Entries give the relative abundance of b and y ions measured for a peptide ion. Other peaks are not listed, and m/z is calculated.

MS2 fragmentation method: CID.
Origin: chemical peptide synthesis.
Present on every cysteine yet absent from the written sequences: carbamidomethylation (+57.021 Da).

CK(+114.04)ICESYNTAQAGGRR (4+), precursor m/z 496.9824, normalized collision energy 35
- 223.135;20 [y4++]
- 258.654;30 [y5++]
- 310.834;30 [y9+++]
- 322.683;40 [y6++]
- 338.649;140 [b4++]
- 358.202;260 [y7++]
- 365.188;110 [y10+++]
- 388.242;40 [y3+]
- 394.199;130 [y11+++]
- 403.176;260 [b2+]
- 408.725;280 [y8++]
- 446.686;250 [b6++]
- 465.747;999 [y9++]
- 490.557;30 [y13+++]
- 516.300;120 [y5+]
- 528.218;190 [b7++]
- 547.279;549 [y10++]
- 585.239;60 [b8++]
- 590.794;410 [y11++]
- 604.270;20 [b15+++]
- 608.964;20 [y15+++]
- 635.763;80 [b9++]
- 655.316;270 [y12++]
- 676.291;40 [b4+]
- 735.311;30 [b11++]
- 805.333;40 [b5+]
- 892.365;50 [b6+]
- 1055.428;10 [b7+]

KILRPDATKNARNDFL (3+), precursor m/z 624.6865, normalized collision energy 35
- 242.186;20 [b2+]
- 279.170;60 [y2+]
- 355.270;10 [b3+]
- 362.229;60 [b6++]
- 368.193;10 [y6++]
- 397.748;30 [b7++]
- 425.214;40 [y7++]
- 448.272;40 [b8++]
- 489.262;100 [y8++]
- 508.240;30 [y4+]
- 511.371;80 [b4+]
- 512.319;180 [b9++]
- 539.786;60 [y9++]
- 569.341;260 [b10++]
- 575.304;999 [y10++]
- 604.859;40 [b11++]
- 608.424;50 [b5+]
- 632.818;10 [y11++]
- 664.341;60 [y5+]
- 681.344;40 [y12++]
- 682.910;30 [b12++]
- 723.451;350 [b6+]
- 735.378;180 [y6+]
- 739.931;30 [b13++]
- 759.395;50 [y13++]
- 794.488;60 [b7+]
- 797.445;460 [b14++]
- 815.937;390 [y14++]
- 849.421;509 [y7+]
- 870.979;599 [b15++]
- 872.479;509 [y15++]
- 895.536;140 [b8+]
- 977.516;40 [y8+]
- 1023.631;40 [b9+]
- 1149.601;40 [y10+]

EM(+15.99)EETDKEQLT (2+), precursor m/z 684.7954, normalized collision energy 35
- 233.150;30 [y2+]
- 361.208;10 [y3+]
- 504.695;20 [b8++]
- 535.170;10 [b4+]
- 568.724;240 [b9++]
- 618.346;30 [y5+]
- 625.266;999 [b10++]
- 636.218;30 [b5+]
- 733.373;20 [y6+]
- 751.245;20 [b6+]
- 834.420;30 [y7+]
- 1008.383;60 [b8+]
- 1092.505;10 [y9+]
- 1136.441;110 [b9+]

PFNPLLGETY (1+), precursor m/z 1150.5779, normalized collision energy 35
- 359.171;171 [b3+]
- 456.224;171 [b4+]
- 469.193;29 [y4+]
- 569.308;400 [b5+]
- 582.277;114 [y5+]
- 682.392;657 [b6+]
- 695.361;57 [y6+]
- 739.414;257 [b7+]
- 792.414;999 [y7+]
- 868.456;771 [b8+]
- 906.457;257 [y8+]
- 969.504;542 [b9+]

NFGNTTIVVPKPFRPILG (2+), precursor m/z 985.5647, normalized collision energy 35
- 399.260;10 [y4+]
- 534.231;20 [b5+]
- 555.361;20 [y5+]
- 668.429;30 [y12++]
- 702.430;20 [y6+]
- 718.953;20 [y13++]
- 748.362;30 [b7+]
- 769.477;30 [y14++]
- 786.438;10 [b14++]
- 799.482;250 [y7+]
- 826.498;20 [y15++]
- 847.431;30 [b8+]
- 855.009;90 [y16++]
- 891.507;30 [b16++]
- 927.577;60 [y8+]
- 928.543;120 [y17++]
- 946.499;90 [b9+]
- 948.049;90 [b17++]
- 1024.630;999 [y9+]
- 1123.699;340 [y10+]
- 1171.647;10 [b11+]
- 1222.767;340 [y11+]
- 1335.851;110 [y12+]
- 1436.899;60 [y13+]
- 1537.946;30 [y14+]
- 1571.869;20 [b14+]
- 1709.011;20 [y16+]

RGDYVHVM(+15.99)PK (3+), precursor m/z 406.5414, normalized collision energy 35
- 147.113;30 [y1+]
- 244.166;150 [y2+]
- 245.638;30 [y4++]
- 314.168;999 [y5++]
- 329.157;490 [b3+]
- 363.702;60 [y6++]
- 364.677;899 [b6++]
- 391.201;130 [y3+]
- 414.212;210 [b7++]
- 445.234;509 [y7++]
- 487.729;679 [b8++]
- 490.269;649 [y4+]
- 492.220;599 [b4+]
- 531.258;10 [y9++]
- 536.256;60 [b9++]
- 591.289;899 [b5+]
- 627.328;450 [y5+]
- 728.347;60 [b6+]
- 827.416;30 [b7+]

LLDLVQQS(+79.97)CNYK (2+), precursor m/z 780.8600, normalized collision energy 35
- 227.175;40 [b2+]
- 310.176;140 [y2+]
- 342.202;400 [b3+]
- 424.219;230 [y3+]
- 440.157;80 [y6++]
- 455.286;260 [b4+]
- 504.186;140 [y7++]
- 553.720;120 [y8++]
- 554.355;629 [b5+]
- 584.250;300 [y4+]
- 610.263;230 [y9++]
- 667.776;370 [y10++]
- 682.413;999 [b6+]
- 724.318;929 [y11++]
- 751.248;629 [y5+]
- 810.472;170 [b7+]
- 879.307;270 [y6+]
- 977.470;40 [b8+]
- 1007.365;330 [y7+]
- 1106.434;629 [y8+]
- 1137.501;20 [b9+]
- 1219.518;190 [y9+]
- 1251.544;50 [b10+]
- 1334.545;110 [y10+]
- 1414.607;90 [b11+]

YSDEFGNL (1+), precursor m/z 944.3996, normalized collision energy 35
- 303.166;13 [y3+]
- 366.130;27 [b3+]
- 450.235;540 [y4+]
- 495.172;149 [b4+]
- 579.277;95 [y5+]
- 642.241;716 [b5+]
- 694.304;230 [y6+]
- 699.262;378 [b6+]
- 781.336;27 [y7+]
- 813.305;999 [b7+]

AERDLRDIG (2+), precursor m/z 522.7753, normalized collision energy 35
- 189.123;10 [y2+]
- 201.087;40 [b2+]
- 357.188;60 [b3+]
- 371.204;110 [b6++]
- 422.735;420 [y7++]
- 428.717;999 [b7++]
- 460.251;40 [y4+]
- 472.215;709 [b4+]
- 485.259;110 [b8++]
- 487.257;30 [y8++]
- 573.336;669 [y5+]
- 585.299;30 [b5+]
- 688.362;80 [y6+]

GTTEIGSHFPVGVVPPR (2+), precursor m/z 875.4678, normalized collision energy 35
- 369.224;300 [y3+]
- 389.167;20 [b4+]
- 465.719;30 [b9++]
- 468.293;110 [y4+]
- 484.290;30 [y9++]
- 502.251;20 [b5+]
- 552.819;30 [y10++]
- 567.361;20 [y5+]
- 596.335;10 [y11++]
- 624.383;210 [y6+]
- 646.304;10 [b7+]
- 681.388;130 [y13++]
- 723.451;20 [y7+]
- 745.909;80 [y14++]
- 783.363;230 [b8+]
- 796.433;100 [y15++]
- 820.504;999 [y8+]
- 846.957;80 [y16++]
- 930.432;519 [b9+]
- 967.572;519 [y9+]
- 1027.484;10 [b10+]
- 1104.631;260 [y10+]
- 1126.553;70 [b11+]
- 1183.574;20 [b12+]
- 1191.663;150 [y11+]
- 1248.685;400 [y12+]
- 1282.643;110 [b13+]
- 1361.769;60 [y13+]
- 1381.711;490 [b14+]
- 1478.764;20 [b15+]
- 1490.811;10 [y14+]
- 1575.817;10 [b16+]